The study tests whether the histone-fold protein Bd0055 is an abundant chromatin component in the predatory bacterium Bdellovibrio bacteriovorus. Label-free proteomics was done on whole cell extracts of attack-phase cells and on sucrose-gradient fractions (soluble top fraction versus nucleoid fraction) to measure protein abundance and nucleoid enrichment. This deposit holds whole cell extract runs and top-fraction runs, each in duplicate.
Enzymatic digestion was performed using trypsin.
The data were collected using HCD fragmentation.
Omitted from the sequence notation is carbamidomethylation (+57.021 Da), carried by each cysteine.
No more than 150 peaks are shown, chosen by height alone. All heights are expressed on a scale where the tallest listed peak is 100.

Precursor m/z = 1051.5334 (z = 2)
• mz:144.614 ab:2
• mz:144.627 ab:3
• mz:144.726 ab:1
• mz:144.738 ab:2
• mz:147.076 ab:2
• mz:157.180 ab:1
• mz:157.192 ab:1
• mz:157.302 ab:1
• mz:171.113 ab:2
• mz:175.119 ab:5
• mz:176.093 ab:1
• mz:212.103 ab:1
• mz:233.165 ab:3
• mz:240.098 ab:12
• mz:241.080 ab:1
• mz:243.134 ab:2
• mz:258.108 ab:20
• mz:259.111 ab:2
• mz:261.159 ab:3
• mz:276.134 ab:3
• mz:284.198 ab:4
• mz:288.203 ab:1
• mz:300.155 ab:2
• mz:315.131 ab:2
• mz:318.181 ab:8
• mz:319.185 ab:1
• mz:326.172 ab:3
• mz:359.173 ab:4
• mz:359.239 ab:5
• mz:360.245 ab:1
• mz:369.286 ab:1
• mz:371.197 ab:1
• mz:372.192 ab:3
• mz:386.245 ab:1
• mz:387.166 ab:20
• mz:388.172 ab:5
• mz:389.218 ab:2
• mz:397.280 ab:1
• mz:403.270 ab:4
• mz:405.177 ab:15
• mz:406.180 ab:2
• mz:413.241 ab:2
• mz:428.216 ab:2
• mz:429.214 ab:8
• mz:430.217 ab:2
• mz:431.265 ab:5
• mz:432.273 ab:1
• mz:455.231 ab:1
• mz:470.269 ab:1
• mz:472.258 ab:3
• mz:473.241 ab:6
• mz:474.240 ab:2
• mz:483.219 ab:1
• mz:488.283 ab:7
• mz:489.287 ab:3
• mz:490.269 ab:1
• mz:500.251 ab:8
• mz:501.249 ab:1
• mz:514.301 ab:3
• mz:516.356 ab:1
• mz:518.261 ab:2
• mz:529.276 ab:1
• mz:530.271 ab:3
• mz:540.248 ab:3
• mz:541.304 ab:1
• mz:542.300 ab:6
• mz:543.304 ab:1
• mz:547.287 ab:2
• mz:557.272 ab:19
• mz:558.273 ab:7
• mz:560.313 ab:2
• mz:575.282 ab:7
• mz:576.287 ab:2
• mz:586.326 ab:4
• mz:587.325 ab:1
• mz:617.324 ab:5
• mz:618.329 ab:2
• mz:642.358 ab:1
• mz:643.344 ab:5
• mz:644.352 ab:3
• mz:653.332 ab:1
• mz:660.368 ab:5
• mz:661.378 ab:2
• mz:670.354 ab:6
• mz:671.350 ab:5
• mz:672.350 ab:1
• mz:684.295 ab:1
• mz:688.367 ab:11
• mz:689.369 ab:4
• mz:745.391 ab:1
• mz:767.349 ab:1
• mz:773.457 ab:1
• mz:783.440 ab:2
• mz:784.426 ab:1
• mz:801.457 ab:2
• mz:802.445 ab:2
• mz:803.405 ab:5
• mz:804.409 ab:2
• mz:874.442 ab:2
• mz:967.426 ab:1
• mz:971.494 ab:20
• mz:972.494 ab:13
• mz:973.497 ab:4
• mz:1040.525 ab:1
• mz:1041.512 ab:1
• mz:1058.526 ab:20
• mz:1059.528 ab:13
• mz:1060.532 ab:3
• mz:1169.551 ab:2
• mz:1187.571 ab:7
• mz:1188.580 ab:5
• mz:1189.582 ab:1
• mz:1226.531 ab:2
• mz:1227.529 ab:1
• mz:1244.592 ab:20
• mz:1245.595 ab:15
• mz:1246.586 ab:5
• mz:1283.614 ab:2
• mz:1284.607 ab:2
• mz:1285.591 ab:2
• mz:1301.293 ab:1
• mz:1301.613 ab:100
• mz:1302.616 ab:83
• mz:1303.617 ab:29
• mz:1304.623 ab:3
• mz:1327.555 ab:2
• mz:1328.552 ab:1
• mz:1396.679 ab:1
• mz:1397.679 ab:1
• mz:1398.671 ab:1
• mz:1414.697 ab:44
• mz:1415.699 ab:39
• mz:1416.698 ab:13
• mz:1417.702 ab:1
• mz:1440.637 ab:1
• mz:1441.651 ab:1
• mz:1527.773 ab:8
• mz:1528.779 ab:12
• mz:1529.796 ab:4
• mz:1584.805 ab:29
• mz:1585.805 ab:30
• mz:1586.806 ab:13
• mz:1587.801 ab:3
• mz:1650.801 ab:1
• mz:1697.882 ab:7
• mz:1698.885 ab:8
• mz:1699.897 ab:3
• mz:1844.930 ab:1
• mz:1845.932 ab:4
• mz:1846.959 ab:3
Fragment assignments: 175.12 is y1 +R, 288.20 is y2 +L, 359.24 is y3 +A, 488.28 is y4 +E, 617.32 is y5 +E, 803.41 is y6 +W, 874.44 is y7 +A, 971.49 is y8 +P, 1058.53 is y9 +S, 1187.57 is y10 +E, 1244.59 is y11 +G, 1301.61 is y12 +G, 1414.70 is y13 +I, 1527.77 is y14 +L, 1584.81 is y15 +G, 1697.88 is y16 +L, 258.11 is b2 +EQ, 405.18 is b3 +F, 518.26 is b4 +L, 575.28 is b5 +G, 688.37 is b6 +L, 801.46 is b7 +I, 470.27 is y4-H2O, 1040.53 is y9-H2O, 1169.55 is y10-H2O, 1396.68 is y13-H2O, 240.10 is b2-H2O, 241.08 is b2-NH3, 387.17 is b3-H2O, 500.25 is b4-H2O, 557.27 is b5-H2O, 670.35 is b6-H2O, 783.44 is b7-H2O, 784.43 is b7-NH3, 490.27 is a4, 547.29 is a5, 660.37 is a6, 773.46 is a7, 171.11 is LG internal, 233.17 is FL-CO internal, 261.16 is FL internal, 276.13 is QF internal, 284.20 is LGL internal, 318.18 is FLG internal, 389.22 is QFL internal, 397.28 is LGLI internal, 431.27 is FLGL internal, 684.30 is PAWEEA internal, 259.11 is b2 iso1, 319.19 is FLG internal iso1, 360.25 is y3 iso1, 388.17 is b3-H2O iso1, 406.18 is b3 iso1, 489.29 is y4 iso1, 558.27 is b5-H2O iso1, 576.29 is b5 iso1, 618.33 is y5 iso1, 689.37 is b6 iso1, 804.41 is y6 iso1, 972.49 is y8 iso1, 973.50 is y8 iso2, 1059.53 is y9 iso1, 1060.53 is y9 iso2, 1188.58 is y10 iso1, 1189.58 is y10 iso2, 1245.60 is y11 iso1, 1302.62 is y12 iso1, 1303.62 is y12 iso2, 1304.62 is y12 iso3, 1397.68 is y13-H2O iso1, 1398.67 is y13-H2O iso2, 1415.70 is y13 iso1, 1416.70 is y13 iso2, 1417.70 is y13 iso3, 1528.78 is y14 iso1, 1585.81 is y15 iso1, 1586.81 is y15 iso2, 1587.80 is y15 iso3, 1698.89 is y16 iso1, 1699.90 is y16 iso2
Peptide: EQFLGLIGGESPAWEEALR
Estimated confidence: 99%
Modified residues: none
Chemical formula: C95H144N24O30
Mass error: +2.0 ppm
Bonds covered: 17 of 18
Protein match: Flagellar motor switch protein FliG C-terminal domain-containing protein (B9G79_14110, A0A1Z3NB04)
Residues whose order the peaks leave open: E1-Q2
Probable second peptide in the scan: FFNEQNFVYVNTPIITGSDAEGAGEMFR, 3+, precursor 1051.83. Ions: 767.35 is y7, 967.43 is y9, 1327.56 is y13, 1440.64 is y14